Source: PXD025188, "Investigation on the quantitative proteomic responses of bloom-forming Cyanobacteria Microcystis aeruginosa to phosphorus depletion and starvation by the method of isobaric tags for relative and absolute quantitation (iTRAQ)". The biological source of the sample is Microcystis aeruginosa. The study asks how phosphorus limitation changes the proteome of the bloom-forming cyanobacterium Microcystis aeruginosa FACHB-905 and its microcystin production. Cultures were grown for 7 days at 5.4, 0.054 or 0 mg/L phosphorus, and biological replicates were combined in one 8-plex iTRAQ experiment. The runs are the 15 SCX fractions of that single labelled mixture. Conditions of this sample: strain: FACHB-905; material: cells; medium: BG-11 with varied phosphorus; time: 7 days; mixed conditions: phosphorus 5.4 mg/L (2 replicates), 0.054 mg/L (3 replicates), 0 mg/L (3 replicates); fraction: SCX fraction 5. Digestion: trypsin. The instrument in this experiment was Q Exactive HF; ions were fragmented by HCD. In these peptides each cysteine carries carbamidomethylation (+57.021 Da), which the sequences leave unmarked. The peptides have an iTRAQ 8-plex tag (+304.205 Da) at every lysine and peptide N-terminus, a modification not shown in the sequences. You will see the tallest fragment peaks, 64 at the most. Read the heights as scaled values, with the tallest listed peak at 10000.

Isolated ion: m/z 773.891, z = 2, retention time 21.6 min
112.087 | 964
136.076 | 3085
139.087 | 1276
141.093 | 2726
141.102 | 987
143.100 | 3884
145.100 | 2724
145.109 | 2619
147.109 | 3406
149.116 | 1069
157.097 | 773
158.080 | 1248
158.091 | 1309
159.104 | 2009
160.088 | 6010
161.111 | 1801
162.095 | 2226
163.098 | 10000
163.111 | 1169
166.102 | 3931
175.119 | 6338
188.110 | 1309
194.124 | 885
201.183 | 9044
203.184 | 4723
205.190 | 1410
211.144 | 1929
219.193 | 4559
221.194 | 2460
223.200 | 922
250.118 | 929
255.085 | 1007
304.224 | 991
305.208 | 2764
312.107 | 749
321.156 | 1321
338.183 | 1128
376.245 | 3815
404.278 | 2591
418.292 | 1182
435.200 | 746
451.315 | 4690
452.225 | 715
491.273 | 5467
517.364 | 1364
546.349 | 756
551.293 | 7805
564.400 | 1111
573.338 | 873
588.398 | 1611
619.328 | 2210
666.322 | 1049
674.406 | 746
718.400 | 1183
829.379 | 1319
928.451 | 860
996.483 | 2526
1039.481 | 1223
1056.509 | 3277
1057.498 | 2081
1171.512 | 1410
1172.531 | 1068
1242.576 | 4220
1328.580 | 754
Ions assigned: 175.119: y1, 338.183: y2, 452.225: y3, 551.293: y4, 666.322: y5, 829.379: y6, 928.451: y7, 1056.509: y8, 376.245: b1, 491.273: b2, 619.328: b3, 718.400: b4, 996.483: b6, 158.091: y1-NH3, 321.156: y2-NH3, 435.200: y3-NH3, 1039.481: y8-NH3, 112.087: imm. R-NH3, 136.076: imm. Y
Match: ADQVYDVNYR
Confidence in the match: confident
Formula: C61[13C]7H103N18[15N]O22 | Calculated mass: 1545.7730 Da | Bond coverage: 9 of 9 | Source protein: LapA family protein (MAE_48110, B0JVP0) | Residues: 167-176 | Taxon: Microcystis aeruginosa | Measured neutral mass: 1545.767 Da | Residues the ladder does not order: none